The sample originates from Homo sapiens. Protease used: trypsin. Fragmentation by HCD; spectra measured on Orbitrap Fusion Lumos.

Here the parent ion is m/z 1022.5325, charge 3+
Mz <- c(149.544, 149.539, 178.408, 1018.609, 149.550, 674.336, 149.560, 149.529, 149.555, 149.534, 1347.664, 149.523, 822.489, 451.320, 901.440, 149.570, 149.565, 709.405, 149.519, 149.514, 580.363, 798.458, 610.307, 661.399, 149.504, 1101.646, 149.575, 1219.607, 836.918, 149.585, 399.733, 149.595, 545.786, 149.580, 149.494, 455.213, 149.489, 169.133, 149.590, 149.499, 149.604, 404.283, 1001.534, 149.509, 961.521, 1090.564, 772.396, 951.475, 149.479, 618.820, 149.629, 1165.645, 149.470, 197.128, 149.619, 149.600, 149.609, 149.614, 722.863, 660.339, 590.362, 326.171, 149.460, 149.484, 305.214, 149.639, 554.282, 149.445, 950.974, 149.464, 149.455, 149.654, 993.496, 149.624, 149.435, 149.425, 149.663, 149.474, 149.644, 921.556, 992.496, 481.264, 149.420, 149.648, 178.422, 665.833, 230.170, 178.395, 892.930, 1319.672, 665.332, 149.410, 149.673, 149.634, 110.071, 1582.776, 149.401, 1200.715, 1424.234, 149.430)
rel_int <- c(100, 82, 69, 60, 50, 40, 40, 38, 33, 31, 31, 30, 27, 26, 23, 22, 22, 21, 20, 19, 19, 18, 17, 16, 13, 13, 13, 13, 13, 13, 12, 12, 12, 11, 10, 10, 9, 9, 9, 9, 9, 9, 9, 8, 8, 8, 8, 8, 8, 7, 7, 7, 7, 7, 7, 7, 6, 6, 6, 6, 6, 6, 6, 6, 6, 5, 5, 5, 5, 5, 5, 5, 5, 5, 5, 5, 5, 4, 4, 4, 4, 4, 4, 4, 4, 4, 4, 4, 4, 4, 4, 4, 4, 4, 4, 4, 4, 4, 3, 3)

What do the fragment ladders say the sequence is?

Precursor m/z 1022.5325, charge 3+, neutral mass 3064.576 Da.

Starting from water plus a proton (19.018), the y series reads from the C-terminus:
y1 451.320: +432.302 = K(+304.21)
y2 580.363: +129.043 = E
y3 709.405: +129.042 = E
y4 822.489: +113.084 = L/I
y5 921.556: +99.067 = V
y6 1018.609: +97.053 = P
y7 1165.645: +147.036 = M(+15.99)
From the last y ion to the whole peptide (MH+): 1899.94 = a gap of unknown composition

b ions read from the N-terminal end; the starting point is a proton (1.007):
b1 404.283: +403.276 = V with the terminal +304.21
b2 590.362: +186.079 = W
b3 661.399: +71.037 = A
b4 798.458: +137.059 = H
b5 961.521: +163.063 = Y
b6 1090.564: +129.043 = E
b7 1219.607: +129.043 = E
b8 1347.664: +128.057 = Q

From b 1347.664, y 1165.645 and the neutral mass: 553.28 = a gap of unknown composition

Sequence with mass gaps: (tmtpro)-VWAHYEEQ(553.28 Da)M(ox)PVLEEK(tmtpro). Any L could be I.

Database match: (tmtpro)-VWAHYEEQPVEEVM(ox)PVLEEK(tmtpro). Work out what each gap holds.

- PVEEV: calculated 553.275, observed 553.28
Calculated mass 3064.571 Da; observed 3064.576 Da.

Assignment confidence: 99%
Explained peaks: 451.320 -> y1+, 580.363 -> y2+, 709.405 -> y3+, 822.489 -> y4+, 921.556 -> y5+, 1018.609 -> y6+, 1165.645 -> y7+, 404.283 -> b1+, 590.362 -> b2+, 661.399 -> b3+, 798.458 -> b4+, 399.733 -> b4++, 961.521 -> b5+, 481.264 -> b5++, 1090.564 -> b6+, 545.786 -> b6++, 1219.607 -> b7+, 610.307 -> b7++, 1347.664 -> b8+, 674.336 -> b8++, 722.863 -> b9++, 772.396 -> b10++, 836.918 -> b11++, 901.440 -> b12++, 950.974 -> b13++, 1101.646 -> y7-CH4SO+, 1200.715 -> y8-CH4SO+, 665.332 -> b8-H2O++, 892.930 -> b12-NH3++, 1319.672 -> a8+, 326.171 -> int. PVE, 455.213 -> int. PVEE, 554.282 -> int. PVEEV, 110.071 -> imm(H), 305.214 -> tag ion, 665.833 -> b8-H2O++ 13C, 951.475 -> b13++ 13C